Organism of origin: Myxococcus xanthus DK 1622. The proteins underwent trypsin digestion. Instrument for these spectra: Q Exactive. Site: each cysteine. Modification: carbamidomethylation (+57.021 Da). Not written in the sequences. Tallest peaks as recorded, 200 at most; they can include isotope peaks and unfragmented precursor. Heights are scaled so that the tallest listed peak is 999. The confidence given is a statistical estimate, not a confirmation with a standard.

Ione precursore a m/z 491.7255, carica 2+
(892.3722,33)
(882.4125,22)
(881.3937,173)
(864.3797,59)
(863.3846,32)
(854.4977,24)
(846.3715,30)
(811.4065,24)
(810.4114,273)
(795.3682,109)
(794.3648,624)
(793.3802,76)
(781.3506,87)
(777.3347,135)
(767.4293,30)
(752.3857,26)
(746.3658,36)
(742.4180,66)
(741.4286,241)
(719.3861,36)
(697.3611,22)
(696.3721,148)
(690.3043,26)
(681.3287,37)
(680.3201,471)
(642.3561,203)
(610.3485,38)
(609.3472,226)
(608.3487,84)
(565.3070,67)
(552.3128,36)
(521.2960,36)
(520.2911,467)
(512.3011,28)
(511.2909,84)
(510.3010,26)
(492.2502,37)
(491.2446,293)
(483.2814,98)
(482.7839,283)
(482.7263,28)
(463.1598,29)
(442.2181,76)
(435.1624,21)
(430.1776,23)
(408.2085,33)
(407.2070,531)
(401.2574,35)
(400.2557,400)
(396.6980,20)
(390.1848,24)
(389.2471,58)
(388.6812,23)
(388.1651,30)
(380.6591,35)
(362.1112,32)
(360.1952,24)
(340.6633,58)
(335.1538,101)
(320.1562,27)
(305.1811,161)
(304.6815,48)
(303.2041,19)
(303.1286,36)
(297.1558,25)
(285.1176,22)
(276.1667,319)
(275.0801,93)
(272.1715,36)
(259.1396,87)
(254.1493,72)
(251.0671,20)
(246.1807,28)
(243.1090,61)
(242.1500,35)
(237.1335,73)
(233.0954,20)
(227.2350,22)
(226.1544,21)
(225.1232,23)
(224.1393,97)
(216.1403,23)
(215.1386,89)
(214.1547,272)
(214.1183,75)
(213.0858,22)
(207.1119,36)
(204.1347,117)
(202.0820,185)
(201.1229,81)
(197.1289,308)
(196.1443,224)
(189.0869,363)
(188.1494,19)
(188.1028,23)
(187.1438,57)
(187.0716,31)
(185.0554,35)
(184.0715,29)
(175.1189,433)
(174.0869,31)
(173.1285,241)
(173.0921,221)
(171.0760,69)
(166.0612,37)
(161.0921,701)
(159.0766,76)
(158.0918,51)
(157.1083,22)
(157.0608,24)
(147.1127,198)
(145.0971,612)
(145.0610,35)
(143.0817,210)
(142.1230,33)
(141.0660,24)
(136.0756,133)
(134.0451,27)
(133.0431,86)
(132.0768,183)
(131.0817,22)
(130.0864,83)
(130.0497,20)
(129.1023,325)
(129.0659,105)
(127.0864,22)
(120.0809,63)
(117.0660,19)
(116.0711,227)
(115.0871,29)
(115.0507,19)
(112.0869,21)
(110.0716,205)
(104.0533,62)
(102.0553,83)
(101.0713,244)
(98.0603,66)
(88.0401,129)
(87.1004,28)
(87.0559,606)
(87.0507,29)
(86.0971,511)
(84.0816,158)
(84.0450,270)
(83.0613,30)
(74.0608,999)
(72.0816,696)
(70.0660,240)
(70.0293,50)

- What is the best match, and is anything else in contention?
  1) TSNCLMTR [confident, 99%]

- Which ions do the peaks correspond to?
  74.06 a1; 161.09 a2; 794.36 y6; 87.06 N immonium; 407.21 y3; 86.10 L/I immonium; 680.32 y5; 520.29 y4; 175.12 y1; 189.09 b2; 276.17 y2; 881.39 y7; 777.33 y6-NH3; 795.37 y6 isotope; 259.14 y2-NH3; 133.04 C(cam) immonium; 171.08 b2-H2O; 104.05 M immonium; 340.66 y5++; 158.09 y1-NH3; 681.33 y5 isotope; 521.30 y4 isotope; 303.13 b3; 408.21 y3 isotope; 863.38 y7-H2O; 362.11 SNC internal; 388.17 NCL internal; 463.16 b4; 87.10 L/I immonium isotope; 390.18 y3-NH3; 388.68 y6-H2O++; 285.12 b3-H2O; 157.11 y1-H2O; 112.09 R-NH3 immonium; 435.16 a4
Probable co-eluting peptide: QIVNQPGVK (2+), giving 147.11 y1; 242.15 b2; 246.18 y2; 303.20 y3; 400.26 y4; 642.36 y6; 741.43 y7